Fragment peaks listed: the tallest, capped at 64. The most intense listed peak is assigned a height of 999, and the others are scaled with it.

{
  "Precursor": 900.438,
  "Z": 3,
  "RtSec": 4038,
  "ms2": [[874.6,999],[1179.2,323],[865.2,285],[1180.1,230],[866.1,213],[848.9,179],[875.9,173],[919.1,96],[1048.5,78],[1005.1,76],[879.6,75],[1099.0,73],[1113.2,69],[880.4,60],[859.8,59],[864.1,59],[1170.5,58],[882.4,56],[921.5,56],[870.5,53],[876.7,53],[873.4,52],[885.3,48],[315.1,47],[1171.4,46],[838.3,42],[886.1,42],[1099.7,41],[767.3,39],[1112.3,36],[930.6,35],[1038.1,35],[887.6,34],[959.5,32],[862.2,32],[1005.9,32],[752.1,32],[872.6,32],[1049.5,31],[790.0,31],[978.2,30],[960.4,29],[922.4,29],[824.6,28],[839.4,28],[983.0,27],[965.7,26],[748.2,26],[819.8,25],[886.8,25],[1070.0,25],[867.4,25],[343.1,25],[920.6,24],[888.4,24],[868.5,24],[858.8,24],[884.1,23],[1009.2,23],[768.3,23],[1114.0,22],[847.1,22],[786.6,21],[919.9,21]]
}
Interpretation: (cam)-WVC(cam)TSGDPQDLAVTDHLATSVLEK, 35%; or none of these, 65%
Measured neutral mass: 2698.292 Da
Peak annotations:
1179.2 y(22)^2
919.1 y(17)^2
1048.5 y(20)^2
1005.1 y(19)^2
870.5 y(16)^2
343.1 b(2)

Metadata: Sample conditions: material: liver. Digestion of the proteins employed trypsin. Fragmentation type: CID. Expect fragment mass errors of up to 0.5 m/z.